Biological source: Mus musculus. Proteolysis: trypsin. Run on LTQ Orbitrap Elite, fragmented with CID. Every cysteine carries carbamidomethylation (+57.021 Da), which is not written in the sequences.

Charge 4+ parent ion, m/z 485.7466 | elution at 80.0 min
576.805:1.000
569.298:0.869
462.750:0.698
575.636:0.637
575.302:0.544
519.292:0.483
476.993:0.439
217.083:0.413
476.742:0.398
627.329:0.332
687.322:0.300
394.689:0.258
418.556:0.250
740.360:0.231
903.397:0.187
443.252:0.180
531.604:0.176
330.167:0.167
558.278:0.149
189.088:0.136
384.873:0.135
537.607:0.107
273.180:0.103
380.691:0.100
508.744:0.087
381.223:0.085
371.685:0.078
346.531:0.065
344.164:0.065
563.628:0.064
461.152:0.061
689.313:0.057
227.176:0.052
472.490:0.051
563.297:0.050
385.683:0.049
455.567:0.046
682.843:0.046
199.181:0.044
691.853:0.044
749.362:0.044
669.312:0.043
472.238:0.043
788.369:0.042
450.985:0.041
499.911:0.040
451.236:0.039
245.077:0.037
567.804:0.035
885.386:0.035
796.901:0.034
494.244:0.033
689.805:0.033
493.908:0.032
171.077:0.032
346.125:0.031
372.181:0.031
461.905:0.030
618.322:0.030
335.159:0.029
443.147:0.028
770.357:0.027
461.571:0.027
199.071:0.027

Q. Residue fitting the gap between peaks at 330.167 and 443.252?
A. The gap equals 113.085 and corresponds to leucine or isoleucine (L/I), which has a residue mass of 113.084.

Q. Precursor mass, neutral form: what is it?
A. The expression (m/z − 1.00728) × 4 evaluates to 1938.957 Da.

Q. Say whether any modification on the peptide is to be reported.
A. None to report.

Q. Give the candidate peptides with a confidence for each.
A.
1. SEILDETDLYTDNRKK [almost certain]

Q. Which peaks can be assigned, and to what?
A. [(576.805, "y9(2+)"), (462.750, "y7(2+)"), (575.636, "y14(3+) isotope"), (575.302, "y14(3+)"), (519.292, "y8(2+)"), (217.083, "b2"), (627.329, "y10(2+)"), (687.322, "b6"), (418.556, "y10(3+)"), (740.360, "y12-18(2+)"), (903.397, "b8"), (443.252, "b4"), (330.167, "b3"), (558.278, "b5"), (189.088, "a2"), (384.873, "y9(3+)"), (537.607, "y13(3+)"), (273.180, "y4(2+)"), (346.531, "y8(3+)"), (461.152, "internal-DETD"), (227.176, "internal-IL"), (682.843, "y11-18(2+)"), (199.181, "internal-IL-28"), (691.853, "y11(2+)"), (749.362, "y12(2+)"), (669.312, "b6-18"), (788.369, "b7"), (499.911, "y12(3+)"), (245.077, "internal-DE"), (567.804, "y9-18(2+)"), (885.386, "b8-18"), (796.901, "y13-18(2+)"), (346.125, "internal-DET"), (461.905, "y11(3+) isotope"), (618.322, "y15(3+)"), (770.357, "b7-18"), (461.571, "y11(3+)"), (199.071, "b2-18")]

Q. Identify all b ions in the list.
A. b2, b3, b4, b5, b6, b7 and b8.

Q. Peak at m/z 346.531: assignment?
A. You are looking at y8(3+) at m/z 346.531, which corresponds to the last 8 residues (LYTDNRKK), charge 3+.

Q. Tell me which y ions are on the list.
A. y4, y7, y8, y9, y10, y11, y12, y13, y14 and y15.

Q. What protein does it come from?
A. Metal transporter CNNM1 (Cnnm1, Q0GA42), residues 563 to 578.